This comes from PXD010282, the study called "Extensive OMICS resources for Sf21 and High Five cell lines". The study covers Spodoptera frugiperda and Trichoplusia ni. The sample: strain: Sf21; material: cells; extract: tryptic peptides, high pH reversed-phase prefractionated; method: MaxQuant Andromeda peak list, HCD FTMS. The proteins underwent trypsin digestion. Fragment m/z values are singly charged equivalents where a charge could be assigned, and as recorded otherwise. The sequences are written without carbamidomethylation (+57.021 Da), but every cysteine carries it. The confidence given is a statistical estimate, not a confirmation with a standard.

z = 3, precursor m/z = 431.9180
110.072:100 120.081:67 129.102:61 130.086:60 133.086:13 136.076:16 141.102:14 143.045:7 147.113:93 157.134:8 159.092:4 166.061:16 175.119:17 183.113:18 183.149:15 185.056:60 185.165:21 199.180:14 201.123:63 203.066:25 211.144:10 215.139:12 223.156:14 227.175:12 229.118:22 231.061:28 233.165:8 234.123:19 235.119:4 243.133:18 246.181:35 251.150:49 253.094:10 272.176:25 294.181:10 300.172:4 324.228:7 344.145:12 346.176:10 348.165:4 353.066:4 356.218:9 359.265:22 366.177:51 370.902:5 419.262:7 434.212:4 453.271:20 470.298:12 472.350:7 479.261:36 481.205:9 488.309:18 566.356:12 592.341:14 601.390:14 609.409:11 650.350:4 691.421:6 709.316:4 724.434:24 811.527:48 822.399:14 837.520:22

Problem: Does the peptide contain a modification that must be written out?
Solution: No, nothing to report.

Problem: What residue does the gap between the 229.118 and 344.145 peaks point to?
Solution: gap=115.027; residue=aspartate (D); residue mass=115.027

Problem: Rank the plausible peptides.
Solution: {"LDDIIDHLIVK": 0.99}

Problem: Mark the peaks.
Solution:
m/z 110.072: H immonium
m/z 147.113: y1+
m/z 201.123: a2+
m/z 129.102: y1-H2O+
m/z 130.086: y1-NH3+
m/z 366.177: IDH internal
m/z 479.261: IIDH internal
m/z 246.181: y2+
m/z 724.434: y6+
m/z 359.265: y3+
m/z 229.118: b2+
m/z 837.520: y7+
m/z 822.399: b7+
m/z 344.145: b3+
m/z 609.409: y5+
m/z 472.350: y4+
m/z 419.262: y7++

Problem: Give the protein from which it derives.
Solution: SFRICE_008915 (SFRICE_008915, A0A2H1VCI0, Spodoptera frugiperda), residues 70 to 80; number of other genes with the same peptide: 1.